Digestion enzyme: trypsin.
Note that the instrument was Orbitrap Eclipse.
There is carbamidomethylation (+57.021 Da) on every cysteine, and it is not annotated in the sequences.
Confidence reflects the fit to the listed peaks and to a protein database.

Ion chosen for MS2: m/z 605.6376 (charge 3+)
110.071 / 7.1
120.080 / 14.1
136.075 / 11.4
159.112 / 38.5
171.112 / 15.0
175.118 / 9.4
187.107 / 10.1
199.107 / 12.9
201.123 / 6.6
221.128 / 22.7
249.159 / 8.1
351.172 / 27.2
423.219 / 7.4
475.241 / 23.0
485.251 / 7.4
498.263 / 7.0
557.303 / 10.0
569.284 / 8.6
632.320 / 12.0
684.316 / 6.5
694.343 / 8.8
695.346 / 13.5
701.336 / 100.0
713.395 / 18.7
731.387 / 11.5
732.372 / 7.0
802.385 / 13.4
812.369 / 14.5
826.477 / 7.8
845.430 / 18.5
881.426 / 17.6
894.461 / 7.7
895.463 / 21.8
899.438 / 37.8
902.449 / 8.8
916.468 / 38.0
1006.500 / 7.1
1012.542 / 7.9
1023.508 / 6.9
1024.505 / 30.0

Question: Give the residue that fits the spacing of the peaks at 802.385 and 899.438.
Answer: Observed 97.053, residue mass 97.053, matched to proline (P).

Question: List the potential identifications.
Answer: LYAHFVNAPTPEWNR
Confidence: very strong

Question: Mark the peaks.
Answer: {"immonium H": 110.071, "immonium F": 120.080, "immonium Y": 136.075, "int PT-CO": 171.112, "y1": 175.118, "int PT": 199.107, "a2": 249.159, "y5(2+)": 351.172, "b7(2+)": 423.219, "y3": 475.241, "b4": 485.251, "b9-H2O(2+)": 498.263, "b5": 632.320, "y5-NH3": 684.316, "y5": 701.336, "b6": 731.387, "y6": 802.385, "b7": 845.430, "y7-H2O": 881.426, "y7": 899.438, "b8": 916.468}